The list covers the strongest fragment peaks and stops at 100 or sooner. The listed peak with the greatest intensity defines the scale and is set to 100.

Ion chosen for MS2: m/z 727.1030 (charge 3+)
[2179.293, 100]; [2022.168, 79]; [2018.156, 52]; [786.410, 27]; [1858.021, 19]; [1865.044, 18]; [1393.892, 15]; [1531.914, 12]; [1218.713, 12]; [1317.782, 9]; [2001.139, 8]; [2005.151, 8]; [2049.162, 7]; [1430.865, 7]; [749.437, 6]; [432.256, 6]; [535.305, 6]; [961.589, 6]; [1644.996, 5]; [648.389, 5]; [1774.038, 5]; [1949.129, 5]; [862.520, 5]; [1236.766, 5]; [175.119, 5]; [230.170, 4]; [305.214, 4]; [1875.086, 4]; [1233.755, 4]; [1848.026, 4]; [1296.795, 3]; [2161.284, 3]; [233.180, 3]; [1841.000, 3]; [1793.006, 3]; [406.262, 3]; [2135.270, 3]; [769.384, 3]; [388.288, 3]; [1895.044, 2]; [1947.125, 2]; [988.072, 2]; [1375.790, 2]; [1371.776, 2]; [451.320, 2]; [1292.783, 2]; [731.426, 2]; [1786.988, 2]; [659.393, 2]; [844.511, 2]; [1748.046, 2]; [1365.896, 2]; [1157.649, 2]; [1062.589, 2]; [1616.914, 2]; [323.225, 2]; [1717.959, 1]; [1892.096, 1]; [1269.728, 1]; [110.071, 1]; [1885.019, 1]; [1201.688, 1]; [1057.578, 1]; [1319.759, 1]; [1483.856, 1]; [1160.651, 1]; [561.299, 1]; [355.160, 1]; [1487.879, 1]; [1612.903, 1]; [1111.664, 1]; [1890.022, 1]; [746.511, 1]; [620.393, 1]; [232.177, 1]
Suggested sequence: [TMTpro]-TEITIVK[TMTpro]PQESGLR (prob. 99%)
Mods: a TMTpro tag on the N-terminus and a TMTpro tag on K7
Chemical formula: C84[13C]14H169N21[15N]4O29
Calculated mass: 2178.2869 Da
Backbone bonds with an ion: 11 of 13
Precursor neutral mass: 2178.287 Da
Order not shown by the fragments: P8-Q9, S11-G12
Assignments:
- parent, 2179.29
- y7, 786.41
- b7, 1393.89
- y11, 1531.91
- y8, 1218.71
- y9, 1317.78
- y10, 1430.87
- b4, 749.44
- y4, 432.26
- b2, 535.31
- b6, 961.59
- y12, 1645.00
- b3, 648.39
- y13, 1774.04
- b5, 862.52
- y1, 175.12
- intact tag, 305.21
- b12-NH3, 1875.09
- b1, 406.26
- y7-NH3, 769.38
- b4-H2O, 731.43
- y9^2+, 659.39
- b5-H2O, 844.51
- b10, 1748.05
- a7, 1365.90
- b12, 1892.10
- y8-NH3, 1201.69
- y5, 561.30
- internal PQE, 355.16
- internal TIVK[TMTpro], 746.51
- a3, 620.39

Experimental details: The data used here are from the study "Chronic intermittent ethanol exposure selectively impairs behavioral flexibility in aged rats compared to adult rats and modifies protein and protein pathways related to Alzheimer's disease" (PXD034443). Biological source: Rattus norvegicus. The sample: material: hippocampus; time: aged (70 weeks old at start); tmt mix: ethanol gavage and water gavage rats; fraction: 7. Digestion enzyme: trypsin. Instrument for these spectra: Q Exactive HF.